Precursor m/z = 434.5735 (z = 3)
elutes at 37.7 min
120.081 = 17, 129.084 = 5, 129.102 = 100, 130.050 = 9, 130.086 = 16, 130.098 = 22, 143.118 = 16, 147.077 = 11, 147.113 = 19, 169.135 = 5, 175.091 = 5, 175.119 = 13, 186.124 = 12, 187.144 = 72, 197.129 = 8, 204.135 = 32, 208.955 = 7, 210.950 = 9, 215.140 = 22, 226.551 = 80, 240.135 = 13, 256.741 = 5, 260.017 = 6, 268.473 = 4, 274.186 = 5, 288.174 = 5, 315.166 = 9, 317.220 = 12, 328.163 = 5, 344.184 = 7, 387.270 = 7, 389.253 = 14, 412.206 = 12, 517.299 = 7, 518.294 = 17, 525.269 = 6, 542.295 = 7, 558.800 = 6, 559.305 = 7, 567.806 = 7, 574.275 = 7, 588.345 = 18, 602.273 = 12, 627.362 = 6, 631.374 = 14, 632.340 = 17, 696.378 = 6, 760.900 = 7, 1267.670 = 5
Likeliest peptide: AKDNLELELTR
Posterior probability: 0.90
Modifications: none
Formula: C55H96N16O20
Monoisotopic mass: 1300.6987 Da
Mass error: -0.0 ppm
Bonds covered: 6 of 10
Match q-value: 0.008
Marked peaks: 175.119 [y1], 186.124 [y3-H2O^2+], 315.166 [b3], 389.253 [y3], 518.294 [y4], 525.269 [b5-NH3], 542.295 [b5], 631.374 [y5]

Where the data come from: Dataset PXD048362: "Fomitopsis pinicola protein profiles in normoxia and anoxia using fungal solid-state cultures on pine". Organism(s): Fomitopsis pinicola. Proteins were proteolysed with trypsin. What were the spectra measured on? Orbitrap Exploris 480.